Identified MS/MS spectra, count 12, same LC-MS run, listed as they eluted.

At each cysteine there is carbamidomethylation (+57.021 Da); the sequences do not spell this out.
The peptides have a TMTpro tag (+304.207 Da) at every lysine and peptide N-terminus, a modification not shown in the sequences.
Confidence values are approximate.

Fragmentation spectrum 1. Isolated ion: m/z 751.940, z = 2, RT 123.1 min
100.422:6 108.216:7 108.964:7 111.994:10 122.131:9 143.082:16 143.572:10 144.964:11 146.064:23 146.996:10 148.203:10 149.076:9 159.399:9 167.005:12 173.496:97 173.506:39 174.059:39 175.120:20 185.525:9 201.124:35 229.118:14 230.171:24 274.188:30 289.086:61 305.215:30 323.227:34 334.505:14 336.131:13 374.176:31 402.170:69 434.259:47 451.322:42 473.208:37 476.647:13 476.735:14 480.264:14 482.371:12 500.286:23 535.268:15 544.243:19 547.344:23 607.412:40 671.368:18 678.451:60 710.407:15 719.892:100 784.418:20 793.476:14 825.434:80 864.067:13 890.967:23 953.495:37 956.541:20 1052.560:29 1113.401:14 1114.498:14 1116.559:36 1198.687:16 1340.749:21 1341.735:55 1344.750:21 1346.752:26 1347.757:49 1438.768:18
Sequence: ELYDAGVK, probability 0.99
Explained peaks: y(1) = 451.322 | y(3) = 607.412 | y(4) = 678.451 | y(5) = 793.476 | y(6) = 956.541 | b(1) = 434.259 | b(2) = 547.344 | b(3) = 710.407 | b(4) = 825.434 | b(6) = 953.495 | b(7) = 1052.560 | intact tag = 305.215

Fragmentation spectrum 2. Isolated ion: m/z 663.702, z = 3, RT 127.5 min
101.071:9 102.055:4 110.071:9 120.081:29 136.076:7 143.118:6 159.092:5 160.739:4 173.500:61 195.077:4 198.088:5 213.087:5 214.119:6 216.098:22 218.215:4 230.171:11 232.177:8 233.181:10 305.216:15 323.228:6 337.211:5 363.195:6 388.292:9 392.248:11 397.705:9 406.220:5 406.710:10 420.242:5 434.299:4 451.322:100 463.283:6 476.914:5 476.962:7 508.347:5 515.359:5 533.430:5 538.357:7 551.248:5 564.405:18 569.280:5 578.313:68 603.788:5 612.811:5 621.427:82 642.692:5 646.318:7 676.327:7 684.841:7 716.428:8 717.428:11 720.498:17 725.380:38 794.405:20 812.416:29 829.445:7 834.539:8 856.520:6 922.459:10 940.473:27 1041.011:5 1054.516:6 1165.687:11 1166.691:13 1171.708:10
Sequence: SADFSQNTNVGIK, probability 0.99
Explained peaks: y(1) = 451.322 | y(2) = 564.405 | y(3) = 621.427 | y(4) = 720.498 | y(5) = 834.539 | b(1) = 392.248 | b(2) = 463.283 | b(3) = 578.313 | b(4) = 725.380 | b(5) = 812.416 | b(6) = 940.473 | b(7) = 1054.516 | y(1)-NH3 = 434.299 | b(5)-H2O = 794.405 | b(6)-H2O = 922.459 | internal SQ-H2O = 198.088 | internal NV = 214.119 | internal SQ = 216.098 | imm(Q) = 101.071 | imm(F) = 120.081 | intact tag = 305.216

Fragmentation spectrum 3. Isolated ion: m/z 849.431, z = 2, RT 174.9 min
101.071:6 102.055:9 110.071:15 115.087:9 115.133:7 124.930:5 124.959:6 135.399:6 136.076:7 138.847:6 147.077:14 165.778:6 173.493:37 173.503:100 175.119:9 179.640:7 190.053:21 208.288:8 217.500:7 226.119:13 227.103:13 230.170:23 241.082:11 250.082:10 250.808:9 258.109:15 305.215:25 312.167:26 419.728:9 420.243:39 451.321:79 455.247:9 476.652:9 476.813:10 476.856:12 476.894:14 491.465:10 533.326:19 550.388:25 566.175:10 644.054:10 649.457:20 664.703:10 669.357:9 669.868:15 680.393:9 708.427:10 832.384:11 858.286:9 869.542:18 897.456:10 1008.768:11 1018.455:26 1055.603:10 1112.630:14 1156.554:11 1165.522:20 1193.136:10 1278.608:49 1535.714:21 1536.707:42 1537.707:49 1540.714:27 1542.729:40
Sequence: DIFGCVCVNPGR, probability 0.90
Explained peaks: y(1) = 175.119 | y(9) = 1018.455 | y(10) = 1165.522 | y(11) = 1278.608 | b(1) = 420.243 | b(2) = 533.326 | b(3) = 680.393 | b(5) = 897.456 | b(7) = 1156.554 | y(3)-NH3 = 312.167 | intact tag = 305.215

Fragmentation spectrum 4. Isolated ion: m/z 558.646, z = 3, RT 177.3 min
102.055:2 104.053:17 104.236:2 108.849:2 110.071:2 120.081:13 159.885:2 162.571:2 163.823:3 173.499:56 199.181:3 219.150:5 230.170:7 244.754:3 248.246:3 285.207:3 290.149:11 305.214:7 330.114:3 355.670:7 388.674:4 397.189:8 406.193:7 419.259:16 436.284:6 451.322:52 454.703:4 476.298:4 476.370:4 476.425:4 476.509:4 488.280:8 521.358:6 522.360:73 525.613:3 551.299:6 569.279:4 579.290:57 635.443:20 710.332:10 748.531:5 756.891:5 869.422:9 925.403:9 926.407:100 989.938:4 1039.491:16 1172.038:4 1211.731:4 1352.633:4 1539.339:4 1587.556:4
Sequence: NCMTDLLAK, probability 0.99
Explained peaks: y(1) = 451.322 | y(2) = 522.360 | y(3) = 635.443 | y(4) = 748.531 | b(1) = 419.259 | b(2) = 579.290 | b(3) = 710.332 | b(5) = 926.407 | b(6) = 1039.491 | a(2) = 551.299 | imm(M) = 104.053 | intact tag = 305.214

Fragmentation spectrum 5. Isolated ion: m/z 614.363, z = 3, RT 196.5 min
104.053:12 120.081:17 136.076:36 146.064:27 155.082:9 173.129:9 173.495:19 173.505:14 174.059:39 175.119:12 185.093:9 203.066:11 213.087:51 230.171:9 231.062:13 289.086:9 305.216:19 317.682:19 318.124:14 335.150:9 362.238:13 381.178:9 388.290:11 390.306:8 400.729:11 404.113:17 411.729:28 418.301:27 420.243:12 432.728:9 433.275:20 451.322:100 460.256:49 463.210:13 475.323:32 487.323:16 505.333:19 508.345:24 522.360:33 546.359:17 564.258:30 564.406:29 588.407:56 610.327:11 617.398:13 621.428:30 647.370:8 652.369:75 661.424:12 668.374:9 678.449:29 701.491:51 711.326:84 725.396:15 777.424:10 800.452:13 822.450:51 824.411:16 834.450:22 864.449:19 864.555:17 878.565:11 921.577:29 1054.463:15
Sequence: ISM[Oxidation]PDVSLNLK, probability 0.99
Explained peaks: y(1) = 451.322 | y(2) = 564.406 | y(3) = 678.449 | y(5) = 878.565 | b(1) = 418.301 | b(2) = 505.333 | b(3) = 652.369 | b(5) = 864.449 | y(3)-NH3 = 661.424 | b(2)-H2O = 487.323 | b(5)-CH4SO = 800.452 | a(1) = 390.306 | imm(M) = 104.053 | intact tag = 305.216
Likely co-fragmented peptide: GILLYGPPGCGK, charge 3, m/z 614.03; its peaks: b(2) = 475.323 | y(2) = 508.345 | b(3) = 588.407 | y(3) = 668.374 | b(4) = 701.491 | y(4) = 725.396 | y(5) = 822.450 | b(5) = 864.555 | b(6) = 921.577

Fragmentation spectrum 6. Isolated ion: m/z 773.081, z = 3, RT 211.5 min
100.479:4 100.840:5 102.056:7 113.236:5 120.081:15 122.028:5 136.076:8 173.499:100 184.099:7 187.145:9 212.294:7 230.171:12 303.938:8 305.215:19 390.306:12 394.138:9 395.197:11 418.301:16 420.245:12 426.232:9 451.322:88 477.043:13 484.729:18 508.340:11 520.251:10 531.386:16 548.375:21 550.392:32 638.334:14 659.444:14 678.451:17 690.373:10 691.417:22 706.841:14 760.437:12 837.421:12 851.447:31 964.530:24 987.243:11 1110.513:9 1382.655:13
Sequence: ILCCISCNSNIQVK, probability 0.99
Explained peaks: y(1) = 451.322 | y(2) = 550.392 | y(3) = 678.451 | b(1) = 418.301 | b(2) = 531.386 | b(3) = 691.417 | b(4) = 851.447 | b(5) = 964.530 | a(1) = 390.306 | intact tag = 305.215

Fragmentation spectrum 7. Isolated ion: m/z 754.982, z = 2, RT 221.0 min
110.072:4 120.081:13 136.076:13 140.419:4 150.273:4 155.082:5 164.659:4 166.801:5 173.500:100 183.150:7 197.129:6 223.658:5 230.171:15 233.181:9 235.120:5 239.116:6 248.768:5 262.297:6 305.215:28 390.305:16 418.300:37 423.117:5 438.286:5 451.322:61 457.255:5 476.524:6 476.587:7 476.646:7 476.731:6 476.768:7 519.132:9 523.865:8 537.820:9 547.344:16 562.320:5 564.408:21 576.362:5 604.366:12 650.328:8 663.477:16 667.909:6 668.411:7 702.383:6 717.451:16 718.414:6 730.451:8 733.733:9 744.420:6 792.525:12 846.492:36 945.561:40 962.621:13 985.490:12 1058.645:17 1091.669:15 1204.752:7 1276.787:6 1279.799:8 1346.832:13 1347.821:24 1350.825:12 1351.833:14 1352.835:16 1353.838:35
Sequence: IEGLEVLK, probability 0.99
Explained peaks: y(1) = 451.322 | y(2) = 564.408 | y(3) = 663.477 | y(4) = 792.525 | y(6) = 962.621 | y(7) = 1091.669 | b(1) = 418.300 | b(2) = 547.344 | b(3) = 604.366 | b(4) = 717.451 | b(5) = 846.492 | b(6) = 945.561 | b(7) = 1058.645 | y(7)-NH3²⁺ = 537.820 | a(1) = 390.305 | intact tag = 305.215

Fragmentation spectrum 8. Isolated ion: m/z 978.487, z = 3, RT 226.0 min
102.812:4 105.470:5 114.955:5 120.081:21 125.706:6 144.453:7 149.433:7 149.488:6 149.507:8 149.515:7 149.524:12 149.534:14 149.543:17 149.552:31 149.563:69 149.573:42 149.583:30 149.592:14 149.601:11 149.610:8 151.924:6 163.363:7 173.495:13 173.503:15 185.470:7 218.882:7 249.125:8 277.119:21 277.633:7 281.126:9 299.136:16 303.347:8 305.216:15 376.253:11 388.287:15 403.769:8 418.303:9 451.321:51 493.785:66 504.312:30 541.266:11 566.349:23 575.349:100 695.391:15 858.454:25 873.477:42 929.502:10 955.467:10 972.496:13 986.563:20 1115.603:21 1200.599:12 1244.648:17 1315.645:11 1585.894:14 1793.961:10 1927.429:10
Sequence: AQAPSNLEEFEVNDLNYEDK, probability 0.90
Explained peaks: y(1) = 451.321 | y(2) = 566.349 | y(3) = 695.391 | y(4) = 858.454 | y(5) = 972.496 | y(7) = 1200.599 | b(1) = 376.253 | b(2) = 504.312 | b(3) = 575.349 | b(6) = 873.477 | b(7) = 986.563 | b(8) = 1115.603 | b(9) = 1244.648 | y(5)-NH3 = 955.467 | internal EF-CO = 249.125 | internal EF = 277.119 | internal PSN-H2O = 281.126 | internal PSN = 299.136 | internal PSNLE = 541.266 | imm(F) = 120.081 | intact tag = 305.216

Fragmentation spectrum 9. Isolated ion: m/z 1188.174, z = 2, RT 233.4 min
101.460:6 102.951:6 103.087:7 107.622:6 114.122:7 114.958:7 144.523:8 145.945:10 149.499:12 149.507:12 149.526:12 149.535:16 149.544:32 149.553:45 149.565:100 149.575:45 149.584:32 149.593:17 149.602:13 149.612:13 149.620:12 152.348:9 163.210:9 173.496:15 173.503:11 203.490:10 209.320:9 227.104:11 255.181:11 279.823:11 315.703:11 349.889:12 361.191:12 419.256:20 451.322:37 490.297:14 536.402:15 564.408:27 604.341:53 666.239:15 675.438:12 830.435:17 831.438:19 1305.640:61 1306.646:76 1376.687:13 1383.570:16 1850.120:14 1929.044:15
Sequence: NANPEWNQVVNLQIK, probability 0.90
Explained peaks: y(1) = 451.322 | y(2) = 564.408 | b(1) = 419.256 | b(2) = 490.297 | b(3) = 604.341 | b(5) = 830.435 | y(3)-NH3 = 675.438

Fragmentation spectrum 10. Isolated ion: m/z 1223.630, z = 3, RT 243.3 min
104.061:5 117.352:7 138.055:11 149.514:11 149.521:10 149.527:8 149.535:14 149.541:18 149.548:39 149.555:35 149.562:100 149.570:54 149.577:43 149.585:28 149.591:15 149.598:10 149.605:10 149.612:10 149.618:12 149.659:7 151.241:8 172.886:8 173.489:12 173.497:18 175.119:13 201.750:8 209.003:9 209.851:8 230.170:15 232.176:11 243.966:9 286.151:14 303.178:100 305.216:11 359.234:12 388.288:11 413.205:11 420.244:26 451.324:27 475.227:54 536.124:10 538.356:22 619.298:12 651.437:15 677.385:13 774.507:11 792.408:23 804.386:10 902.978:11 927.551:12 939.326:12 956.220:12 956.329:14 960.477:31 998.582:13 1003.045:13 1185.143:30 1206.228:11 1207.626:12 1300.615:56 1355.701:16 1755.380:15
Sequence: DLSGDSGTAEDLSLLSAKPQDVGTLDGDQR, probability 0.90
Explained peaks: y(1) = 175.119 | y(2) = 303.178 | y(4) = 475.227 | y(7) = 804.386 | y(9) = 960.477 | y(12) = 1300.615 | b(1) = 420.244 | b(4) = 677.385 | b(5) = 792.408 | b(18)²⁺ = 1185.143 | y(2)-NH3 = 286.151 | intact tag = 305.216

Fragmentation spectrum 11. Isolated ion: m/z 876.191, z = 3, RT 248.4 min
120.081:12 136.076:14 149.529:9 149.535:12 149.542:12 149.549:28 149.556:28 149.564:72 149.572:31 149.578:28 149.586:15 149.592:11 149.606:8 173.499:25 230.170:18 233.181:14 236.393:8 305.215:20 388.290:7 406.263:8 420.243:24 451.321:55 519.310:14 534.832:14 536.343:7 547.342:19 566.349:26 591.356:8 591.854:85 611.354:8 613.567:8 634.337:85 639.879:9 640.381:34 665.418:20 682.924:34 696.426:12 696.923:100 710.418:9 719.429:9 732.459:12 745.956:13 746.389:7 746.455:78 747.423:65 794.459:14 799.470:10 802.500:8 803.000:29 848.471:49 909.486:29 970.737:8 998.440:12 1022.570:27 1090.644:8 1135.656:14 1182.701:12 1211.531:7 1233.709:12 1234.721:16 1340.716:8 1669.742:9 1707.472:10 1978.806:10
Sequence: TKTENPLVLIDEVDK, probability 0.99
Explained peaks: y(1) = 451.321 | y(2) = 566.349 | y(3) = 665.418 | y(4) = 794.459 | y(5) = 909.486 | y(6) = 1022.570 | y(7) = 1135.656 | y(8) = 1234.721 | b(1) = 406.263 | b(4)²⁺ = 534.832 | b(5) = 1182.701 | b(5)²⁺ = 591.854 | b(6)²⁺ = 640.381 | b(7)²⁺ = 696.923 | b(8)²⁺ = 746.455 | b(9)²⁺ = 803.000 | intact tag = 305.215

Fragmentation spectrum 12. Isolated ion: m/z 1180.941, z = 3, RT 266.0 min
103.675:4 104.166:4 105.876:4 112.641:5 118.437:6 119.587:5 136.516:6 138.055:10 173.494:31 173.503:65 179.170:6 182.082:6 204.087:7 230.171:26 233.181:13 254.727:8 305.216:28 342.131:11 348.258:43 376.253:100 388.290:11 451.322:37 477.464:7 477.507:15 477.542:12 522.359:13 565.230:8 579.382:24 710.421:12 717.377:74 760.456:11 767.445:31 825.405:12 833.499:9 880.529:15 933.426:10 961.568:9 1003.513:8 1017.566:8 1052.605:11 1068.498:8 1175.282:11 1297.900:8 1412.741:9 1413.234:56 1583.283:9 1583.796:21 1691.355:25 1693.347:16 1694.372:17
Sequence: APEDPLSMSCTRPPSAPNYLTAIGMGAK, probability 0.90
Explained peaks: y(1) = 451.322 | y(2) = 522.359 | y(3) = 579.382 | y(4) = 710.421 | y(5) = 767.445 | y(6) = 880.529 | y(8) = 1052.605 | y(24)²⁺ = 1412.741 | y(27)²⁺ = 1583.283 | b(1) = 376.253 | b(4) = 717.377 | b(12)²⁺ = 825.405 | a(1) = 348.258 | precursor-NH3³⁺ = 1175.282 | internal PED = 342.131 | intact tag = 305.216 | y(27)²⁺ isotope = 1583.796

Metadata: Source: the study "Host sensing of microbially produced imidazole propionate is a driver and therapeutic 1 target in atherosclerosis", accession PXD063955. organism=Mus musculus. Proteins were subjected to digestion with trypsin. Acquired on Orbitrap Fusion with HCD.